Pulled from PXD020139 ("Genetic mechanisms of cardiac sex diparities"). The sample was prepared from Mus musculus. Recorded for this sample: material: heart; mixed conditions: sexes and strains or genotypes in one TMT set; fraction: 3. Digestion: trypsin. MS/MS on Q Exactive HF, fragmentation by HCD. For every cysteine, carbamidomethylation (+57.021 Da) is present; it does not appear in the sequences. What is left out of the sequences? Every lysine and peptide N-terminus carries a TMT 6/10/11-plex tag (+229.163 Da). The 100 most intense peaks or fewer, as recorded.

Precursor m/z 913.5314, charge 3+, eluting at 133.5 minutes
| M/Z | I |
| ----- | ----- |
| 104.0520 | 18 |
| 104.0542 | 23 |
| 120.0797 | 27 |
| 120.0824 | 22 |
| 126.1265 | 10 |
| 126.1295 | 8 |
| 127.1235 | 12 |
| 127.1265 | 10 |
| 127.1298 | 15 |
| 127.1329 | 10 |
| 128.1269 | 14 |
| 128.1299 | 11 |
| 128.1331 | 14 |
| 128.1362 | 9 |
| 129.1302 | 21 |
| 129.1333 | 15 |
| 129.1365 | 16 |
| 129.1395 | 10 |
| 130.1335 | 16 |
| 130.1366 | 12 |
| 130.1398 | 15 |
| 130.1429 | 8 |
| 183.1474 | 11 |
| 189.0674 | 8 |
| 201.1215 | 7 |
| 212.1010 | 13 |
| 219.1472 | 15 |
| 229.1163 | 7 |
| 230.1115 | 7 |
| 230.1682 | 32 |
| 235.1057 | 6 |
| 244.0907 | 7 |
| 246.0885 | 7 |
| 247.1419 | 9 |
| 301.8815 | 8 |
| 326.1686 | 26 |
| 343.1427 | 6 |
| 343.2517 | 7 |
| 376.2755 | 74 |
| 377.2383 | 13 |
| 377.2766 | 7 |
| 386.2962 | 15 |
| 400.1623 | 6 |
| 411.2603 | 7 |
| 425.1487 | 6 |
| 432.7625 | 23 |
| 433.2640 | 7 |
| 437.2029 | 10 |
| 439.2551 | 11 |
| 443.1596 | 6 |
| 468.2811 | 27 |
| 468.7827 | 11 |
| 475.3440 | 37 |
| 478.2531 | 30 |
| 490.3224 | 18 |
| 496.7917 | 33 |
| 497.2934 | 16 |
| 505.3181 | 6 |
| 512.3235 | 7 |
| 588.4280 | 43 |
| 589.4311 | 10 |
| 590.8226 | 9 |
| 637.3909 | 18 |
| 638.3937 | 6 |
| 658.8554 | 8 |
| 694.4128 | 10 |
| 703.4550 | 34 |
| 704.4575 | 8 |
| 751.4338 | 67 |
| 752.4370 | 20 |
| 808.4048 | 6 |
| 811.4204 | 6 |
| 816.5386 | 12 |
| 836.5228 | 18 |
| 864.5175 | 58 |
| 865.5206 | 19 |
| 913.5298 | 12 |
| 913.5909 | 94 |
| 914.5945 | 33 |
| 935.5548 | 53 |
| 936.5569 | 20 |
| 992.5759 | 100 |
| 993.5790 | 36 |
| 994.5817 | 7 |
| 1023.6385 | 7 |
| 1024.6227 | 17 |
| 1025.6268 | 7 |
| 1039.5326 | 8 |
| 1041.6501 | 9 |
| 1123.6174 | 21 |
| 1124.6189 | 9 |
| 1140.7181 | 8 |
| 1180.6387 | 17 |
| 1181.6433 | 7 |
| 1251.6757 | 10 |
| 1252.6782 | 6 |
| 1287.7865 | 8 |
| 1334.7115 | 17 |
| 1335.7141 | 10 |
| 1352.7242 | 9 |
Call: FLFGGLAGMGATVFVQPLDLVK, probability 99%
Mods: only the fixed ones
Precursor error: +2.8 ppm
Backbone bonds with an ion: 20 of 21
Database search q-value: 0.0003
From protein: Mitochondrial 2-oxoglutarate/malate carrier protein (Slc25a11, Q9CR62)
Position in protein: 25-46
Explained peaks: 376.2755 -> y1 | 475.3440 -> y2 | 588.4280 -> y3 | 703.4550 -> y4 | 816.5386 -> y5 | 1041.6501 -> y7 | 1140.7181 -> y8 | 1287.7865 -> y9 | 377.2383 -> b1 | 490.3224 -> b2 | 637.3909 -> b3 | 694.4128 -> b4 | 751.4338 -> b5 | 864.5175 -> b6 | 935.5548 -> b7 | 992.5759 -> b8 | 1123.6174 -> b9 | 1180.6387 -> b10 | 1251.6757 -> b11 | 1352.7242 -> b12 | 1023.6385 -> y7-H2O | 1024.6227 -> y7-NH3 | 512.3235 -> y7-H2O^2 | 1334.7115 -> b12-H2O | 836.5228 -> a6 | 913.5298 -> prec^3 | 189.0674 -> internal GM | 201.1215 -> internal TV | 212.1010 -> internal GAT-H2O | 219.1472 -> internal VF-CO | 229.1163 -> internal LD | 230.1115 -> internal GAT | 246.0885 -> internal GMG | 247.1419 -> internal VF | 326.1686 -> internal PLD | 439.2551 -> internal PLDL | 104.0520 -> imm(M) | 120.0797 -> imm(F) | 230.1682 -> intact tag | 126.1265 -> reporter | 126.1295 -> reporter | 127.1235 -> reporter | 127.1265 -> reporter | 127.1298 -> reporter | 127.1329 -> reporter | 128.1269 -> reporter | 128.1299 -> reporter | 128.1331 -> reporter | 128.1362 -> reporter | 129.1302 -> reporter | 129.1333 -> reporter | 129.1365 -> reporter | 129.1395 -> reporter | 130.1335 -> reporter | 130.1366 -> reporter | 130.1398 -> reporter | 130.1429 -> reporter | 377.2766 -> y1 iso1 | 589.4311 -> y3 iso1 | 638.3937 -> b3 iso1 | 704.4575 -> y4 iso1 | 752.4370 -> b5 iso1 | 865.5206 -> b6 iso1 | 936.5569 -> b7 iso1 | 993.5790 -> b8 iso1 | 994.5817 -> b8 iso2 | 1025.6268 -> y7-NH3 iso1 | 1124.6189 -> b9 iso1 | 1181.6433 -> b10 iso1 | 1252.6782 -> b11 iso1 | 1335.7141 -> b12-H2O iso1